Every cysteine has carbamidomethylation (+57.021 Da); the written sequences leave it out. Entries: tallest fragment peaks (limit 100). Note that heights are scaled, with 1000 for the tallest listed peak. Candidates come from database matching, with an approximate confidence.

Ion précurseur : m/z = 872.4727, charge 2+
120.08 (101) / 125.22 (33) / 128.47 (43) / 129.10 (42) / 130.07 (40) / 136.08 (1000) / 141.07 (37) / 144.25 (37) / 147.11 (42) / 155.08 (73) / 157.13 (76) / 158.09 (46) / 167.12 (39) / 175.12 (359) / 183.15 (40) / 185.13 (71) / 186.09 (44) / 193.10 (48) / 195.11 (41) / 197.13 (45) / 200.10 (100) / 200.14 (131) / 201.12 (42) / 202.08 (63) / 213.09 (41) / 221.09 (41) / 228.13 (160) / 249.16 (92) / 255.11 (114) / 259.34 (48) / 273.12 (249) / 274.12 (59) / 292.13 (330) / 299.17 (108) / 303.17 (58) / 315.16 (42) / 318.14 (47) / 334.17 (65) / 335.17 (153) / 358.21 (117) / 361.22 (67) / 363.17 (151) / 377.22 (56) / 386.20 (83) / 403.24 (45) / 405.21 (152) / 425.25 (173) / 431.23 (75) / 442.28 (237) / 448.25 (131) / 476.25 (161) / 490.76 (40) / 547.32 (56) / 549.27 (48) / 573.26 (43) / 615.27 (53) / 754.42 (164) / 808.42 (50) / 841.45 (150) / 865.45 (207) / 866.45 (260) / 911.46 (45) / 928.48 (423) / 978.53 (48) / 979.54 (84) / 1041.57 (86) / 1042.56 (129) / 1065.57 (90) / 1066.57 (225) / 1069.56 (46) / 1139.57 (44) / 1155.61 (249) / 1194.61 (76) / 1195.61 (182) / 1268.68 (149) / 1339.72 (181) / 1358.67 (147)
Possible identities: {"AGYIAINISSPNTPGLR": "high"}
Modifications: none
Formula: C77H126N22O24
Theoretical neutral mass: 1742.9315 Da
Precursor error: -0.4 ppm
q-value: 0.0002
Protein match: Dihydroorotate dehydrogenase (quinone) (pyrD, B4EVC3)
Location: 166-182
Peptide ends: one end was not made by the enzyme
Fragment matches: Y immonium = 136.08 | internal PG = 155.08 | internal IA-CO = 157.13 | y1-NH3 = 158.09 | y1 = 175.12 | internal IA = 185.13 | internal GY-CO = 193.10 | internal IN-CO = 200.14 | internal IS = 201.12 | internal GY = 221.09 | internal IN = 228.13 | b3-H2O = 274.12 | b3 = 292.13 | internal AIN = 299.17 | internal NIS = 315.16 | internal GYI = 334.17 | a4 = 377.22 | b4 = 405.21 | y4-NH3 = 425.25 | y4 = 442.28 | a5 = 448.25 | b5 = 476.25 | y7 = 754.42 | y8 = 841.45 | y9-NH3 = 911.46 | y9 = 928.48 | y10 = 1041.57 | b11-H2O = 1069.56 | y11 = 1155.61 | y12 = 1268.68 | y13 = 1339.72

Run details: The study covers Candida albicans and Proteus mirabilis HI4320. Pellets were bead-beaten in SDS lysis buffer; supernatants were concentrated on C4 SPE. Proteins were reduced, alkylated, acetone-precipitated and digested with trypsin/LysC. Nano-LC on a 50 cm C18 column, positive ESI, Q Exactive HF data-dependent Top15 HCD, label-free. Experimental condition: strain: HI4320; medium: KBM cell culture medium; treatment: none (unconditioned medium); time: 5 h. The peptides come from proteins digested with trypsin. The experiment used Q Exactive HF as its mass spectrometer.